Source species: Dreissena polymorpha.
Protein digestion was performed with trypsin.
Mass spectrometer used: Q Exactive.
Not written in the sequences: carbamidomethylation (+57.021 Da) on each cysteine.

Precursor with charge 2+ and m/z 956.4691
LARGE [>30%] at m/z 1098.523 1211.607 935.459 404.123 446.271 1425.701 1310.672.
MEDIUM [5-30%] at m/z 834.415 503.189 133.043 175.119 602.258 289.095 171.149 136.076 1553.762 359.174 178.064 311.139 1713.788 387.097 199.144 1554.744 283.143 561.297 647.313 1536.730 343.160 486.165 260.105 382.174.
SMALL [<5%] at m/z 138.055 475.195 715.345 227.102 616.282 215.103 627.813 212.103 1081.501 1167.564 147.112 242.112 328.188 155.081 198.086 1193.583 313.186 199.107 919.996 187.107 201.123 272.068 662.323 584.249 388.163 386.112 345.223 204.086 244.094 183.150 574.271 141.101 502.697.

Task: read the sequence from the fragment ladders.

Since the precursor at m/z 956.4691 has charge 2+, its neutral mass is 1910.924 Da.

We read the y series from the C-terminus, starting from water plus a proton (19.018):
y1 175.119: +156.101 = R
y3 345.223: +170.104 = a gap that fits A + V, or G + L/I (order open)
y4 446.271: +101.048 = T
y5 561.297: +115.026 = D
y7 834.415: +273.118 = a gap that fits C(+57.02) + L/I, or S + W (order open)
y8 935.459: +101.044 = T
y9 1098.523: +163.064 = Y
y10 1211.607: +113.084 = L/I
y11 1310.672: +99.065 = V
y12 1425.701: +115.029 = D
y13 1553.762: +128.061 = Q
y14 1713.788: +160.026 = C(+57.02)
Spacing between the final y ion and MH+: 198.14 = a gap consistent with V + V

b ladder, read from the N-terminal end, beginning with a proton (1.007):
b2 199.144: +198.137 = a gap consistent with V + V
b3 359.174: +160.030 = C(+57.02)
b5 602.258: +243.084 = a gap that fits D + Q, or E + N, or G + W (order open)

That gives <198.137>CQDVLYT<273.118>DT<170.104>R; these steps do not settle the rest. I and L are not distinguished.

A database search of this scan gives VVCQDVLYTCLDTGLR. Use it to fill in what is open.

Gap 198.137 -> VV (198.137)
Gap 273.118 -> C[+57.0215]L (273.115)
Gap 170.104 -> GL (170.106)
Peptide mass: 1910.923 Da (calculated).

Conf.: secure
Assigned peaks:
  133.043 immonium C(cam)
  136.076 immonium Y
  171.149 a2
  175.119 y1
  187.107 DV-CO internal
  199.144 b2
  215.103 DV internal
  244.094 QD internal
  260.105 VC internal
  289.095 CQ internal
  328.188 DVL internal
  343.160 QDV internal
  345.223 y3
  359.174 b3
  388.163 VCQ internal
  404.123 CQD internal
  446.271 y4
  503.189 VCQD internal
  561.297 y5
  584.249 b5-H2O
  602.258 b5
  834.415 y7
  935.459 y8
  1081.501 y9-NH3
  1098.523 y9
  1211.607 y10
  1310.672 y11
  1425.701 y12
  1536.730 y13-NH3
  1553.762 y13
  1713.788 y14